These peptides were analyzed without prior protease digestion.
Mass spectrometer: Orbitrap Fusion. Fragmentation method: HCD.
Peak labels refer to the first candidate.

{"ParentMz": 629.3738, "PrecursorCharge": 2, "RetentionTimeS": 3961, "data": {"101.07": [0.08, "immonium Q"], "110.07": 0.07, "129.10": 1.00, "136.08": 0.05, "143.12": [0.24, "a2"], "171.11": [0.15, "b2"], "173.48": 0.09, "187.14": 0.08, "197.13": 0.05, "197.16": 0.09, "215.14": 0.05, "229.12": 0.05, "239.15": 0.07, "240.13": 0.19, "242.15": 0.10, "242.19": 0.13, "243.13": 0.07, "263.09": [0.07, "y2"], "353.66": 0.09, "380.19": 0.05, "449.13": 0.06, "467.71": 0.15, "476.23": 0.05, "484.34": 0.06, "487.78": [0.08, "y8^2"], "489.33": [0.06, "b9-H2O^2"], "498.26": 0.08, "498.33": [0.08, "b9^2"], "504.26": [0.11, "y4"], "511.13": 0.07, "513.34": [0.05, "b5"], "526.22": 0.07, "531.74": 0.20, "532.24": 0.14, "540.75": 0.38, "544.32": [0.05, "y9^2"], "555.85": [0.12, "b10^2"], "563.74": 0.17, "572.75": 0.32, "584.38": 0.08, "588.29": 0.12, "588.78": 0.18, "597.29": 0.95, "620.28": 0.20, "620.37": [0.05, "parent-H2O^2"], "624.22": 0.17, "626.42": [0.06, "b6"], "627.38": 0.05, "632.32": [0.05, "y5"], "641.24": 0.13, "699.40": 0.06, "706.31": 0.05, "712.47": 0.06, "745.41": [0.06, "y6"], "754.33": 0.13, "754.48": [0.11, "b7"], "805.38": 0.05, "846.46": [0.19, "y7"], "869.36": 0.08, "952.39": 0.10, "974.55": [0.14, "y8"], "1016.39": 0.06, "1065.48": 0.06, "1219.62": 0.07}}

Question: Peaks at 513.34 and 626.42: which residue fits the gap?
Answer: The observed gap, 113.08, agrees with the residue mass of leucine or isoleucine (L/I), 113.08.

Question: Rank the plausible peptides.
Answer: GLLKTLQKLDE - very high

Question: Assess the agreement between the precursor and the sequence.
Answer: The calculated m/z equals 629.3743; accordingly, the error equals -0.8 ppm.

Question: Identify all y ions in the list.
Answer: y2, y4, y5, y6, y7, y8 and y9.